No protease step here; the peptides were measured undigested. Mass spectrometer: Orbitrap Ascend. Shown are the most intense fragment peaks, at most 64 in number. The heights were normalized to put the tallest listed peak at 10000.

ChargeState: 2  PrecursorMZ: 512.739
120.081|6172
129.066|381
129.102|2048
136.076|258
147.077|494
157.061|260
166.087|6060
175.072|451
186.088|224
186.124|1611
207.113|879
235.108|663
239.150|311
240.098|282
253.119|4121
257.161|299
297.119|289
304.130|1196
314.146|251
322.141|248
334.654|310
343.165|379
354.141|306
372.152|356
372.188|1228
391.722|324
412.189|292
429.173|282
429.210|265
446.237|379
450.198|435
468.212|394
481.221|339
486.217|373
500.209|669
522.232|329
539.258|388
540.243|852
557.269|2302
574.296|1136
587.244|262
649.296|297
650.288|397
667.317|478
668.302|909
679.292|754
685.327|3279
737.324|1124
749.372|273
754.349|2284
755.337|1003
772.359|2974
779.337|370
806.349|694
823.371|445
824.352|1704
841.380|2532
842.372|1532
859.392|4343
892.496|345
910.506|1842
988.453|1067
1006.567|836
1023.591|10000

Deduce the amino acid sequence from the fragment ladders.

With a charge of 2+, the precursor at m/z 512.739 amounts to 1023.463 Da as a neutral molecule.

y-ion series, C-terminus onward, starting at 19.018 (water plus a proton):
y1 166.087: +147.069 = F
y2 253.119: +87.032 = S
y4 468.212: +215.093 = possibly N + T, or Q + S (order not shown)
Step from the last y ion to MH+: 556.26 = a gap (residues unknown)

Reading from the N-terminal end, the b series starts at a proton (1.007):
b2 186.124: +185.117 = possibly G + K (order not shown)
b3 257.161: +71.037 = A
b4 372.188: +115.027 = D
b5 429.210: +57.022 = G
b6 557.269: +128.059 = Q
b7 685.327: +128.058 = Q
b8 772.359: +87.032 = S
b9 859.392: +87.033 = S
Remainder from the last b ion to MH+ minus water: 147.07 = F

So far the sequence reads [185.117 Da]ADGQQSSF, with masses in place of the unread parts.

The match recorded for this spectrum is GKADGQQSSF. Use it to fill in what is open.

The gap of 185.117 is GK, calculated 185.116.
The peptide's calculated mass is 1023.462 Da.

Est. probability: 0.99
Fragment assignments: 120.081 imm F; 147.077 internal SS-CO; 157.061 internal SS-H2O; 166.087 y1; 175.072 internal SS; 186.088 internal GQ; 186.124 b2; 235.108 y2-H2O; 239.150 b3-H2O; 253.119 y2; 257.161 b3; 314.146 internal GQQ; 322.141 y3-H2O; 334.654 b7-NH3++; 343.165 b7++; 372.152 internal ADGQ; 372.188 b4; 429.173 internal DGQQ; 429.210 b5; 450.198 y4-H2O; 468.212 y4; 539.258 b6-H2O; 540.243 b6-NH3; 557.269 b6; 667.317 b7-H2O; 668.302 b7-NH3; 685.327 b7; 754.349 b8-H2O; 755.337 b8-NH3; 772.359 b8; 841.380 b9-H2O; 842.372 b9-NH3; 859.392 b9